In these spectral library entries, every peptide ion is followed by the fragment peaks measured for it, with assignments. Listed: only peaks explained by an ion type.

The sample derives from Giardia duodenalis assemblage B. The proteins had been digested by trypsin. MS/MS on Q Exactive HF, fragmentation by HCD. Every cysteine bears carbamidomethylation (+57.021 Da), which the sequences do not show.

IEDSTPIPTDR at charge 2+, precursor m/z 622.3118
1130.529/6 y10+
1001.485/31 y9+
983.475/2 y9-H2O+
886.465/13 y8+
799.433/8 y7+
698.382/100 y6+
601.323/2 y5+
546.245/2 b5+
528.231/4 b5-H2O+
518.245/2 a5+
488.246/50 y4+
471.221/6 y4-NH3+
445.193/3 b4+
427.180/2 b4-H2O+
417.200/2 a4+
358.160/18 b3+
332.109/2 int. EDS
314.099/3 int. EDS-H2O
290.146/13 y2+
273.120/2 y2-NH3+
272.136/5 y2-H2O+
245.077/5 int. ED
243.134/33 b2+
227.067/3 int. ED-H2O
215.139/45 a2+
211.144/5 int. PI
203.066/3 int. DS
183.150/7 int. PI-CO
175.119/17 y1+
102.055/4 imm E
86.097/62 imm L/I
Estimated probability: 0.99

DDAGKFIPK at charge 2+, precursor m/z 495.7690
747.370/10 b7+
689.427/5 y6+
634.277/6 b6+
486.754/5 prec-H2O++
380.740/8 y7++
359.123/4 b4+
244.166/53 y2+
231.061/20 b2+
226.155/10 y2-H2O+
203.066/13 a2+
147.113/26 y1+
130.087/15 y1-NH3+
129.102/79 y1-H2O+
120.081/14 imm F
101.108/5 imm K
88.040/10 a1+
86.097/100 imm L/I
84.082/40 imm K-NH3
70.066/40 imm P
Estimated probability: 0.90